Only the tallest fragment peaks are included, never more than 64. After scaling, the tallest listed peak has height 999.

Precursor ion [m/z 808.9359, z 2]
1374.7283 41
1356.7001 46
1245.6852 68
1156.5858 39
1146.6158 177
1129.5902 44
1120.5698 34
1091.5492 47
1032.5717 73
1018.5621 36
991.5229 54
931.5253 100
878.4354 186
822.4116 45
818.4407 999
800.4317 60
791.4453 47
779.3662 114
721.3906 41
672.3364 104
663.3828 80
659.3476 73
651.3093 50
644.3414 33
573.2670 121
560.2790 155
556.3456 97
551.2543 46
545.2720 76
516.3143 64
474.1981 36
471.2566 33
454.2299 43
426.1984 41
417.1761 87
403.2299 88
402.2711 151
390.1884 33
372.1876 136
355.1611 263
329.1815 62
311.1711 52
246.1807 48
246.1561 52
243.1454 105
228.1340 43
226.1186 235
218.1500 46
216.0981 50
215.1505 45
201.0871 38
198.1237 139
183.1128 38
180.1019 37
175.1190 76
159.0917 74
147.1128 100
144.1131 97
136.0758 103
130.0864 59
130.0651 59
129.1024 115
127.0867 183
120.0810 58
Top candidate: K[Carbamyl]AEVNTIPGFDGVVK (0.90)
Modified residues: carbamylation on K1
Formula: C72H117N19O23
Theoretical neutral mass: 1615.8570 Da
Mass error: +0.2 ppm
Explained intensity: 58%
Bonds covered: 10 of 14
Protein: Propionyl-CoA carboxylase alpha chain, mitochondrial (PCCA, P05165)
Protein positions: 186-200
Taxon: Homo sapiens
Stretches of unproven order: K1-A2, G9-D11, G12-V13
Peaks accounted for:
1374.7283 41 (y13)
1356.7001 46 (?)
1245.6852 68 (y12)
1156.5858 39 (?)
1146.6158 177 (y11)
1129.5902 44 (y11-NH3)
1120.5698 34 (?)
1091.5492 47 (?)
1032.5717 73 (y10)
1018.5621 36 (?)
991.5229 54 (?)
931.5253 100 (y9)
878.4354 186 (?)
822.4116 45 (?)
818.4407 999 (y8)
800.4317 60 (?)
791.4453 47 (?)
779.3662 114 (?)
721.3906 41 (y7)
672.3364 104 (?)
663.3828 80 (?)
659.3476 73 (?)
651.3093 50 (?)
644.3414 33 (?)
573.2670 121 (PGFDGV internal)
560.2790 155 (?)
556.3456 97 (?)
551.2543 46 (?)
545.2720 76 (?)
516.3143 64 (?)
474.1981 36 (PGFDG internal)
471.2566 33 (b4)
454.2299 43 (b4-NH3)
426.1984 41 (?)
417.1761 87 (PGFD internal)
403.2299 88 (?)
402.2711 151 (y4)
390.1884 33 (?)
372.1876 136 (b3)
355.1611 263 (b3-NH3)
329.1815 62 (NTI internal)
311.1711 52 (NTI-H2O internal)
246.1807 48 (y2)
246.1561 52 (?)
243.1454 105 (b2)
228.1340 43 (?)
226.1186 235 (b2-NH3)
218.1500 46 (?)
216.0981 50 (NT internal)
215.1505 45 (a2)
201.0871 38 (AE internal)
198.1237 139 (?)
183.1128 38 (?)
180.1019 37 (?)
175.1190 76 (?)
159.0917 74 (?)
147.1128 100 (y1)
144.1131 97 (a1)
136.0758 103 (?)
130.0864 59 (y1-NH3)
130.0651 59 (?)
129.1024 115 (y1-H2O)
127.0867 183 (?)
120.0810 58 (immonium F)

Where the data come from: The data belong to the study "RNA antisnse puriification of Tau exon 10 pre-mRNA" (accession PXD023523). The biological source of the sample is Homo sapiens. UV crosslinking (600 mJ/cm2), lysis, biotinylated 90-mer DNA probe capture of target RNA on streptavidin beads, tryptic digestion; nanoLC C18 120 min gradient on Q Exactive HF, top-20 DDA; Proteome Discoverer 2.2. Sample conditions: strain: SH-SY5Y; material: cells; genotype: stably expressing Tau minigene; treatment: GAPDH mRNA probe pull-down (control); extract: RNA antisense purification after UV crosslinking. For digestion, trypsin was used. Spectra were acquired by HCD fragmentation; the instrument was Q Exactive HF.